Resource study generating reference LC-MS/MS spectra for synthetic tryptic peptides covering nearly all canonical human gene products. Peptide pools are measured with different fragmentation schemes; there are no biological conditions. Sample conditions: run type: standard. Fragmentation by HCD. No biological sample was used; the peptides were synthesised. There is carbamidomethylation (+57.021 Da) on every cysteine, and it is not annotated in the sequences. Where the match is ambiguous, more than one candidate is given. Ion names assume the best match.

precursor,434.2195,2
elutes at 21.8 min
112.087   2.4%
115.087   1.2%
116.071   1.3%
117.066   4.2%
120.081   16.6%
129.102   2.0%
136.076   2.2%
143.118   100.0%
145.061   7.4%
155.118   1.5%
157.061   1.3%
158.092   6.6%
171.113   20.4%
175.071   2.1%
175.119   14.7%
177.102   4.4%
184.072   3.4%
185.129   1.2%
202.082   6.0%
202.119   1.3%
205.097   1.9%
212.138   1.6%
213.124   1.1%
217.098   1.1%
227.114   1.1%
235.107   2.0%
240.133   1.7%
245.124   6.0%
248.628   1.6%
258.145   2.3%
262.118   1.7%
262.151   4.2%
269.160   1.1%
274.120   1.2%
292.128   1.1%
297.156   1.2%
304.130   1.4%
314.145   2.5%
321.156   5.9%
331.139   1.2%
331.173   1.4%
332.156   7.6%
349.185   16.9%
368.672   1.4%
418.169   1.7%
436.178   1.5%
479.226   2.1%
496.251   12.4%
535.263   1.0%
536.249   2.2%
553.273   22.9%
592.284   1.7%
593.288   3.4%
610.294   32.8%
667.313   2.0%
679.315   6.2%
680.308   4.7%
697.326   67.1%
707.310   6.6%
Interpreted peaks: R-NH3 immonium (112.087); int. SG-CO (117.066); F immonium (120.081); a(2) (143.118); int. SG (145.061); int. SS-H2O (157.061); y(1)-NH3 (158.092); b(2) (171.113); int. SS (175.071); y(1) (175.119); int. GF-CO (177.102); int. SGG-H2O (184.072); int. SGG (202.082); int. GF (205.097); int. FS-H2O (217.098); int. FS (235.107); b(3)-H2O (240.133); y(2)-NH3 (245.124); y(4)(2+) (248.628); b(3) (258.145); int. GGF (262.118); y(2) (262.151); int. GFS-H2O (274.120); int. GFS (292.128); b(4)-H2O (297.156); y(3)-H2O (331.173); y(3)-NH3 (332.156); y(3) (349.185); y(4)-NH3 (479.226); y(4) (496.251); y(5)-H2O (535.263); y(5)-NH3 (536.249); y(5) (553.273); y(6)-H2O (592.284); y(6) (610.294); y(7)-H2O (679.315); y(7) (697.326)
Candidate: GLSGGFSSR [very strong]
Calculated monoisotopic mass: 866.4246 Da
Precursor error: -0.2 ppm
Intensity explained: 89%
Cleavages seen: 7 of 8
Neutral mass: 866.424 Da
Order taken from the database: G1-L2